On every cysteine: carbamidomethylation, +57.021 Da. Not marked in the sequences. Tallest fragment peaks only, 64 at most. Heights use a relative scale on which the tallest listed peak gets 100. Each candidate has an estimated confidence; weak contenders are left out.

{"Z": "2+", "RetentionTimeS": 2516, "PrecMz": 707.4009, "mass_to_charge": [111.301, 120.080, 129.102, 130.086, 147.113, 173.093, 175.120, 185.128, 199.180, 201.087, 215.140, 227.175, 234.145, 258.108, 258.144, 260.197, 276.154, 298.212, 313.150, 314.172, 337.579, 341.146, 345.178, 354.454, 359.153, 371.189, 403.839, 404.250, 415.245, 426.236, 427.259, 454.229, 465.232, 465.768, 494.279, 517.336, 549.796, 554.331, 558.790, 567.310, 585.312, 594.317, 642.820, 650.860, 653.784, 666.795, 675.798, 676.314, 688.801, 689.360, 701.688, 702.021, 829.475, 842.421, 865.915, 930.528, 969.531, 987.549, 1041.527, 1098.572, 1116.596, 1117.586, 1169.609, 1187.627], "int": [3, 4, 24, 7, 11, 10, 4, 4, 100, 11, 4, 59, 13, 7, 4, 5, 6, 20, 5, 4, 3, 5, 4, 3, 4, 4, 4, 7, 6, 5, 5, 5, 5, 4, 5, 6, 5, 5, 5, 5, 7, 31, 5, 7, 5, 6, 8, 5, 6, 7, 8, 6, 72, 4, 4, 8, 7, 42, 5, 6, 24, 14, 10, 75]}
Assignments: y1+ +K (147.113) | y2+ +E (276.154) | y3+ +K (404.250) | y4+ +L (517.336) | y7+ +PSQ (829.475) | y7++ (415.245) | y8+ +T (930.528) | y8++ (465.768) | y9+ +G (987.549) | y9++ (494.279) | y10+ +E (1116.596) | y10++ (558.790) | y11+ +A (1187.627) | y11++ (594.317) | y12++ +I (650.860) | b2+ +LI (227.175) | b3+ +A (298.212) | b4+ +E (427.259) | y1-H2O+ (129.102) | y1-NH3+ (130.086) | y2-H2O+ (258.144) | y9-H2O+ (969.531) | y10-H2O+ (1098.572) | y10-H2O++ (549.796) | y11-H2O+ (1169.609) | y11-H2O++ (585.312) | b6-H2O+ (567.310) | a2+ (199.180) | internal AE-CO (173.093) | internal IA (185.128) | internal AE (201.087) | internal AEG (258.108) | internal PSQ (313.150) | internal IAE (314.172) | internal AEGT (359.153) | internal PSQL (426.236) | internal PSQLK (554.331)
Assignment: LIAEGTPSQLKEK
Confidence in the match: 99%
Modifications: none | From protein: Nod factor export ATP-binding protein I (BATR1942_00940, A0ABM5LTR4) | Protein's organism: Bacillus atrophaeus | Neutral mass: 1412.787 Da

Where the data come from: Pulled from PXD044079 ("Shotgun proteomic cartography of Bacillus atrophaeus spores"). The sample was taken from Bacillus atrophaeus ATCC 9372. Experimental condition: strain: ATCC 9372; material: spores; extract: SDS-PAGE single band, trypsin digest. Cleavage enzyme: trypsin. The measurements were made on Q Exactive HF.